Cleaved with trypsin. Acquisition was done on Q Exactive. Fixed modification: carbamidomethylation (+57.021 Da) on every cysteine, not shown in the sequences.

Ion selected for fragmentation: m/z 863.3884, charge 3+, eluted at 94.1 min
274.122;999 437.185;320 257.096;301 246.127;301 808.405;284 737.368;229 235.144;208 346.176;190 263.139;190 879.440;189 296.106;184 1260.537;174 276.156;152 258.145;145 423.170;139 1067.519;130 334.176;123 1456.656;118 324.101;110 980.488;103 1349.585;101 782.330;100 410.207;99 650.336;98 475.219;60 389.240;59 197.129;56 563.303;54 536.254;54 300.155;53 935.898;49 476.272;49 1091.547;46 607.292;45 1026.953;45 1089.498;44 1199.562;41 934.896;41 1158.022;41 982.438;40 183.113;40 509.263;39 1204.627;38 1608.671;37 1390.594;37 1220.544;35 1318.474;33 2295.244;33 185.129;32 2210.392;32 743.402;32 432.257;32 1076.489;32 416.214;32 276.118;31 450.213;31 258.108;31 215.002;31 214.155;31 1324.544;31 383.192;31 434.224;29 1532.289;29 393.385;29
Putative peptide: LCYVALDFEQEMSTAASSSSLEK + a sodium ion in place of a proton (+21.982 Da) (site open) (confidence 0.90)
Fragment matches: 185.129 internal-AL, 235.144 internal-YV-CO, 246.127 a2, 258.108 internal-EQ, 258.145 y2-H2O, 263.139 internal-YV, 274.122 b2, 276.156 y2, 296.106 internal-CY-CO, 300.155 internal-ALD, 324.101 internal-CY, 334.176 internal-YVA, 389.240 y3, 423.170 internal-CYV, 437.185 b3, 476.272 y4, 536.254 b4, 563.303 y5, 607.292 b5, 650.336 y6, 737.368 y7, 808.405 y8, 879.440 y9, 934.896 y17++, 980.488 y10, 982.438 y18-H2O++, 1026.953 y19++, 1067.519 y11, 1076.489 y20++, 1158.022 y21++, 1349.585 y13, 1390.594 b11, 1608.671 b13